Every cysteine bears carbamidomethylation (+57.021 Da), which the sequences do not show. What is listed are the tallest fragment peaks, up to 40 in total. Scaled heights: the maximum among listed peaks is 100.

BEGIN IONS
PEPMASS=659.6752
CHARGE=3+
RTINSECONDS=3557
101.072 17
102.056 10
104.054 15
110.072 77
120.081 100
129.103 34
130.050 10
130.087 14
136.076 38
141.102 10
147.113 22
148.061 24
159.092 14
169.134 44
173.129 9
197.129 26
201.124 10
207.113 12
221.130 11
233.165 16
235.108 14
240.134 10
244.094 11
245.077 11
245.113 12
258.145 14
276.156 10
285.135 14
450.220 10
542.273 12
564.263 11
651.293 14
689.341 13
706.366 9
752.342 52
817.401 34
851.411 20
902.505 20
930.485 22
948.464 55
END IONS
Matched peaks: 147.113 y1; 276.156 y2; 450.220 y4; 564.263 y5; 651.293 y6; 752.342 y7; 851.411 y8; 948.464 y9; 258.145 b3; 542.273 b5; 689.341 b6; 817.401 b7; 930.485 b8; 129.103 y1-H2O; 130.087 y1-NH3; 240.134 b3-H2O; 169.134 VP-CO internal; 173.129 TV-CO internal; 197.129 VP internal; 201.124 TV internal; 285.135 FH internal; 101.072 immonium Q; 102.056 immonium E; 110.072 immonium H; 120.081 immonium F
Sequence: GTVFHFQLVPVTSNSSEK
Posterior probability: 0.99
Calculated monoisotopic mass: 1976.0003 Da
Precursor error: +1.7 ppm
From protein: U3 small nucleolar RNA-associated protein 4 homolog (UTP4, Q969X6)
Taxon: Homo sapiens
Observed mass: 1976.004 Da
Order not shown by the fragments: G1-V3, F4-H5

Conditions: Sample source (organism): Homo sapiens. The study develops a proteomic method to map SUMO2 modification sites on a proteome-wide scale. Human cells expressing 6His-tagged SUMO2 with a T90K mutation were used; SUMO2-conjugated proteins were purified and digested, and diGly-lysine remnant peptides were immunoprecipitated and analysed by LC-MS/MS, with heat shock among the conditions. Experimental condition: material: cells; method: Q Exactive LC-MS/MS. The spectra were recorded with HCD fragmentation.